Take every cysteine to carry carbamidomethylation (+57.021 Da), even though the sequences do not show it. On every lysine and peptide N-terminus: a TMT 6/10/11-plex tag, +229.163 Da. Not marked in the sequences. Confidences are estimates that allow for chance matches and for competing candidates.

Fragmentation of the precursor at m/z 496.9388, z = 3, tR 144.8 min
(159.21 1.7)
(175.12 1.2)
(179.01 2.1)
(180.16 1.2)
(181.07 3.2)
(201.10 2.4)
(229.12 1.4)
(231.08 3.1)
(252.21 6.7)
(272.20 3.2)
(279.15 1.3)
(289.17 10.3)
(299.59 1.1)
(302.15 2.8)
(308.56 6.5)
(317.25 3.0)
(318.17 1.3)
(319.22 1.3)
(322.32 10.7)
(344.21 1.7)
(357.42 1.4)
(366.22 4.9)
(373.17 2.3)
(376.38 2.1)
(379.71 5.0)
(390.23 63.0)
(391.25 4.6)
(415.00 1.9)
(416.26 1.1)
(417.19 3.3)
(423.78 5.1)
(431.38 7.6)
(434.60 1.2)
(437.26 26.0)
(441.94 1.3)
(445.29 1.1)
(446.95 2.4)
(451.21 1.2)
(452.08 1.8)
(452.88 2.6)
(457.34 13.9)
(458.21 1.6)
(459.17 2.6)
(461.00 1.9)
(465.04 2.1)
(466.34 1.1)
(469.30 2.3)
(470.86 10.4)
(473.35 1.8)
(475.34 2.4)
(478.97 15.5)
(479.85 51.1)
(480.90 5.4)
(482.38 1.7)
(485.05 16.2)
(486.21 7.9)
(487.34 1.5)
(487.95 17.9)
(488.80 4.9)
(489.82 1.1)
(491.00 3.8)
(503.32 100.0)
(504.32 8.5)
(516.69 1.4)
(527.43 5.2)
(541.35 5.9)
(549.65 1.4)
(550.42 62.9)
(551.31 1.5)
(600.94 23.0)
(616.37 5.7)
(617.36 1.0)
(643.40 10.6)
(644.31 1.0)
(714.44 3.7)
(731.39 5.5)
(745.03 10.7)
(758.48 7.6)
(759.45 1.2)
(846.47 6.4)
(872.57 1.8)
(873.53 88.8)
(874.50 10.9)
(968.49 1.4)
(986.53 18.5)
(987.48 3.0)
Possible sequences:
  NIWDDIITNR (near certain, 99%)
Formula: C63[13C]4H106N17[15N]O20
Backbone bonds with an ion: 7 of 9
Protein: DNA-dependent protein kinase catalytic subunit (PRKDC, P78527)
Position in protein: 3177-3186
Taxon: Homo sapiens
Cleavage: one end was not made by the enzyme
Peaks accounted for:
y4: 503.32
b5: 873.53
y3: 390.23
b7²⁺: 550.42
b5²⁺: 437.26
b8²⁺: 600.94
b6: 986.53
b6-H2O²⁺: 485.05
b2: 457.34
b5 M+1: 874.50
b3²⁺: 322.32
b3: 643.40
y2: 289.17
y4 M+1: 504.32
b4: 758.48
y4²⁺: 252.21
y7: 846.47
b7-H2O²⁺: 541.35
y5: 616.37
y6: 731.39
y7²⁺: 423.78
y6²⁺: 366.22
y3 M+1: 391.25
y6-NH3: 714.44
y2-NH3: 272.20
b6 M+1: 987.48
y3-NH3: 373.17
b2 M+1: 458.21
b4 M+1: 759.45
y5 M+1: 617.36
b3 M+1: 644.31

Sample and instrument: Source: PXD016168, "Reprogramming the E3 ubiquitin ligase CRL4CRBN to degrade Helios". Species sampled: Homo sapiens. The peptides result from digestion with trypsin. Instrument and fragmentation method: Orbitrap Fusion Lumos, CID. The fragment scans are low resolution (about ±0.5 m/z).